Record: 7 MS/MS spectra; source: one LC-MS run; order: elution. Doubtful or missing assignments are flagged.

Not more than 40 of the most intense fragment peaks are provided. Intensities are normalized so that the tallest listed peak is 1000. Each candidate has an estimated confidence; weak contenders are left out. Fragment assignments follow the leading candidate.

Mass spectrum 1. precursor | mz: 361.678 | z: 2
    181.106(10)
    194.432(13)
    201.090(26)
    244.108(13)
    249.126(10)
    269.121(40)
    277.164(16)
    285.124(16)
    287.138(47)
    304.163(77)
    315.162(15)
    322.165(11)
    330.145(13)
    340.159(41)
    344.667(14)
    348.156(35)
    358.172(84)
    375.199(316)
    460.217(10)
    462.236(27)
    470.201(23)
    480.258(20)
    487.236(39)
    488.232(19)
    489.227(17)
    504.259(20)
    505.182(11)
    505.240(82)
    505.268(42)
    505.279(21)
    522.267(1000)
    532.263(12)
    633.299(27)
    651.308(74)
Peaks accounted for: y4 = 348.156, b3 +LNF = 375.199, b6 +GNS = 633.299, y4-H2O = 330.145, b3-NH3 = 358.172
Hits:
1. LNFGNSA, likely
Observed mass: 721.341 Da

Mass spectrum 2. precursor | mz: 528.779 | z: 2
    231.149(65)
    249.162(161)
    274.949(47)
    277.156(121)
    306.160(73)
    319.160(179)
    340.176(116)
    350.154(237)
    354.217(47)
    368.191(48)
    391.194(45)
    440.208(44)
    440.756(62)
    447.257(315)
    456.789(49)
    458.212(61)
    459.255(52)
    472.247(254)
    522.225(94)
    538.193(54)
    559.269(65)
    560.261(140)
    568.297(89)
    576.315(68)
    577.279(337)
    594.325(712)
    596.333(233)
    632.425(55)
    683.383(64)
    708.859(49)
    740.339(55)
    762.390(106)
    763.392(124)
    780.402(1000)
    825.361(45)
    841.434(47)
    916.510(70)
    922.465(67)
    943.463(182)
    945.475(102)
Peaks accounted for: y3 +DGK = 319.160, y4 +K = 447.257, y5 +F = 594.325, y6 +W = 780.402, y7 +Y = 943.463, y7²⁺ = 472.247, b2 +IY = 277.156, y5-H2O = 576.315, y6-H2O = 762.390, y6-NH3 = 763.392, a2 = 249.162, internal-WFKD = 577.279
Hits:
1. IYWFKDGK, near certain
Molecular formula: C53H73N11O12
Calculated monoisotopic mass: 1055.5440 Da
Bonds covered: 5 of 7
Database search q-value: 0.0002
Observed mass: 1055.543 Da
Residues whose order the peaks leave open: D6-K8

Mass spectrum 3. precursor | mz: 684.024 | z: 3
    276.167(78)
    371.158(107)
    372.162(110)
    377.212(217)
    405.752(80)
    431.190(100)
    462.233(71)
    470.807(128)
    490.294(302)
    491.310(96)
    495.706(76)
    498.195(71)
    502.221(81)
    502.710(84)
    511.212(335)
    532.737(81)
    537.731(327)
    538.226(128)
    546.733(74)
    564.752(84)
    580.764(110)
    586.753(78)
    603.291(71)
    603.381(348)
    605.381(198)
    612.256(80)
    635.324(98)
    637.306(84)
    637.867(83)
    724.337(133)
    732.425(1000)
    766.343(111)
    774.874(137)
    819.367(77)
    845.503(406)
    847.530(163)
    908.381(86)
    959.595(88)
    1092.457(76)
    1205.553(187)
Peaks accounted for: y2 +TR = 276.167, y3 +T = 377.212, y4 +L = 490.294, y5 +I = 603.381, y6 +E = 732.425, y7 +I = 845.503, b10²⁺ = 511.212, b11 +A = 1092.457, b11²⁺ = 546.733, b12 +L = 1205.553, b14²⁺ +IE = 724.337, b10-NH3²⁺ = 502.710, b11-H2O²⁺ = 537.731, b11-NH3²⁺ = 538.226
Hits:
1. SMKGTGTNEDALIEILTTR, very likely
Molecular formula: C85H148N24O32S
Calculated monoisotopic mass: 2049.0412 Da
Bonds covered: 8 of 18
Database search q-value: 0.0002
Protein's organism: Ovis aries
Observed mass: 2049.050 Da
Residues whose order the peaks leave open: S1-D10, T18-R19

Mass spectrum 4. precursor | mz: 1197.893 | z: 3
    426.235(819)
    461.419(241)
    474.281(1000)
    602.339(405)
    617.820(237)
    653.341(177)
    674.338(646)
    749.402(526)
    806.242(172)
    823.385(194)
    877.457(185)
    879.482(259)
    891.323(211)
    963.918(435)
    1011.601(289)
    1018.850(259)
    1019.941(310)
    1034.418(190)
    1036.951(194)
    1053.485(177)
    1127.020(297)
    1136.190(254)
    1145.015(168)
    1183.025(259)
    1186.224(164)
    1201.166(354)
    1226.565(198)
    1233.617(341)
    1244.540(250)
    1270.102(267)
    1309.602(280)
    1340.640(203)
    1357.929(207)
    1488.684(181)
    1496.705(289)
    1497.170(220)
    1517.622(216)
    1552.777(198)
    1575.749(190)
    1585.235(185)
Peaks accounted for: y3 +WLR = 474.281, y4 +Q = 602.339, y5 +F = 749.402, y6 +Q = 877.457, y9 +QDL = 1233.617, y10²⁺ +N = 674.338, y20²⁺ = 1226.565, y21²⁺ +S = 1270.102, b5 = 426.235, b11 = 1053.485, b14 +SSL = 1340.640
Hits:
1. VSPAAPESQEGSSLTLNC[Carbamidomethyl]EAESNQDLQFQWLR, very likely
Molecular formula: C152H235N43O56S
Calculated monoisotopic mass: 3590.6584 Da
Bonds covered: 10 of 31
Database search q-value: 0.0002
Observed mass: 3590.657 Da
Residues whose order the peaks leave open: V1-A5, P6-G11, S13-L14, T15-S22, Q24-L26, W30-R32

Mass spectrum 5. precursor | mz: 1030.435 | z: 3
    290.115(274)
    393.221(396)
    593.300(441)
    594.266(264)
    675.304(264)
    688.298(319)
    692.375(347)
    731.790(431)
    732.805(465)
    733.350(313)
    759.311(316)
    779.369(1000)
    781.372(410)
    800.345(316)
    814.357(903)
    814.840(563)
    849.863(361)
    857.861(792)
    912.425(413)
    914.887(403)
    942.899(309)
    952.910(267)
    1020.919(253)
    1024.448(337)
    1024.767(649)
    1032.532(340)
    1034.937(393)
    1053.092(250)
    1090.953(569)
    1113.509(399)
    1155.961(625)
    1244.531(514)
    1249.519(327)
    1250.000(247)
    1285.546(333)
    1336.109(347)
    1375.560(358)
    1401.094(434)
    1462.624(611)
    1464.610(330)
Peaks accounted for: y3 +FAR = 393.221, y5 +AE = 593.300, y7 +GE = 779.369, y9 +NM = 1024.448, y10²⁺ +Y = 594.266, y11 +G = 1244.531, y12 +M = 1375.560, y12²⁺ = 688.298, y13 +S = 1462.624, b3 +TGM = 290.115, b14²⁺ = 814.357, b15²⁺ +S = 857.861, b20²⁺ = 1155.961, b16-NH3²⁺ = 914.887, b17-H2O²⁺ = 942.899, p-NH3³⁺ = 1024.767
Hits:
1. TGMMDTDDFRAC[Carbamidomethyl]LISMGYNMGEAEFAR, very likely
Molecular formula: C128H197N35O44S5
Calculated monoisotopic mass: 3088.2857 Da
Bonds covered: 9 of 26
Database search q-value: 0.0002
Observed mass: 3088.283 Da
Residues whose order the peaks leave open: T1-M3, M4-I14, N19-M20, G21-E22, A23-E24, F25-R27

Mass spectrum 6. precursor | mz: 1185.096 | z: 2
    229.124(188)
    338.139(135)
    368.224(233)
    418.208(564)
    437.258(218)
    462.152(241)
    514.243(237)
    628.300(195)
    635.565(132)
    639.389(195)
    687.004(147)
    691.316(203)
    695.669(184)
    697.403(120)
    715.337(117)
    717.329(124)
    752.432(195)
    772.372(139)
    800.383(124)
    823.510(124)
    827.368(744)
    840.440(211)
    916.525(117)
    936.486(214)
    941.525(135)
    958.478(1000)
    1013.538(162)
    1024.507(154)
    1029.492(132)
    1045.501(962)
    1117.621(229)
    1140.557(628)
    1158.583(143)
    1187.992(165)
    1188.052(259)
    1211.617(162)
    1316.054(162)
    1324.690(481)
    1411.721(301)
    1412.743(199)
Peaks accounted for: y6 = 691.316, y9 +PGL = 958.478, y10 +S = 1045.501, y11 +L = 1158.583, b4 = 418.208, b7 +PEA = 715.337, b8 +G = 772.372, b12 = 1140.557, b13 +A = 1211.617, b14 +L = 1324.690, b15 +S = 1411.721
Hits:
1. AAFQPEAGPSALALSPGLVESEDL, very likely
Molecular formula: C105H165N25O37
Calculated monoisotopic mass: 2368.1798 Da
Bonds covered: 8 of 23
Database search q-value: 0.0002
Observed mass: 2368.177 Da
Residues whose order the peaks leave open: A1-Q4, P5-A7, P9-L12, P16-L18, V19-L24

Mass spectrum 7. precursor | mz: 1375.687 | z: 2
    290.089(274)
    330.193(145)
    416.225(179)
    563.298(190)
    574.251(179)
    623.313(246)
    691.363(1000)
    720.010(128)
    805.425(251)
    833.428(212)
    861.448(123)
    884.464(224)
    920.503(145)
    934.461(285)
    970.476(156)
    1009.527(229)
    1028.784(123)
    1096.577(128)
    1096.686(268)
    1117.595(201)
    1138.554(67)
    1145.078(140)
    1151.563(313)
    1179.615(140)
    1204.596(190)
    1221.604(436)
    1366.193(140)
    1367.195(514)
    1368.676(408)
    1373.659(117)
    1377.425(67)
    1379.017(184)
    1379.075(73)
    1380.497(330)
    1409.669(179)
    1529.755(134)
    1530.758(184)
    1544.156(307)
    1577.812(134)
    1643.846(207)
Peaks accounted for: y4 = 416.225, y5 +F = 563.298, y7 +GA = 691.363, y9 +GL = 861.448, y14 = 1529.755, y22²⁺ = 1145.078, b8 = 833.428, b9 +T = 934.461, b12 +SSL = 1221.604, b12-NH3 = 1204.596, a8 = 805.425, p-NH3²⁺ = 1367.195, y14 13C = 1530.758
Hits:
1. FSVQGSQVTSSLWTFSFGLGAFSGPR, very likely
Molecular formula: C127H184N32O37
Calculated monoisotopic mass: 2749.3500 Da
Bonds covered: 8 of 25
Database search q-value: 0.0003
Observed mass: 2749.359 Da
Residues whose order the peaks leave open: F1-Q4, G5-V8, S10-L12, W13-F17, G18-L19, G20-A21, S23-R26

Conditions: Sample organism: Ovis aries. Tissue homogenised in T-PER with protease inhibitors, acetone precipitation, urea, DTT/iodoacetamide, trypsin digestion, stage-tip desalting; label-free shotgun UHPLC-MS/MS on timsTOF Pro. Protein digestion was performed with trypsin. Instrument = timsTOF Pro.